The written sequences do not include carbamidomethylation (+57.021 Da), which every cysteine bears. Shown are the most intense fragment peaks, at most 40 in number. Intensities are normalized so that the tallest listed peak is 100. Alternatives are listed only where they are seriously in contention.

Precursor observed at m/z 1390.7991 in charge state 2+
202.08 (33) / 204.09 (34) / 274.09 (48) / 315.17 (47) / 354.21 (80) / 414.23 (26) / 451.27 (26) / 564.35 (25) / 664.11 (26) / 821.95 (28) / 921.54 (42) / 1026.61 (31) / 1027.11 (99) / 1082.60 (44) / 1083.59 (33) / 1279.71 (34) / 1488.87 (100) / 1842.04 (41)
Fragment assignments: y14 1488.87, internal-PGAK 354.21, b3 315.17, y10 1082.60, y18++ 921.54, y18 1842.04, b2 202.08, y20++ 1026.61, b4 414.23, internal-PGAKP 451.27, internal-PIPGAK 564.35
Best candidate: SNLVISDPIPGAKPLPVPPELAPFVGR
How sure: good, 90%
Theoretical neutral mass: 2779.5636 Da
Mass error: +7.2 ppm
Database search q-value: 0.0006
Source protein: BAR/IMD domain-containing adapter protein 2 (Baiap2, Q8BKX1)
Residues: 264-290
Protein's organism: Mus musculus
Precursor neutral mass: 2779.584 Da
Order not shown by the fragments: S1-N2, I5-D7, P8-I9, P10-K13, P14-V17, P18-R27

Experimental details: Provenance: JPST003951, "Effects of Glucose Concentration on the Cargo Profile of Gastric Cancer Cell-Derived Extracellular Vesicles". The sample derives from Mus musculus. Sample conditions: strain: GAN-KP gastric cancer cells; material: extracellular vesicles from conditioned medium. Digest: trypsin. The instrument used was Q Exactive.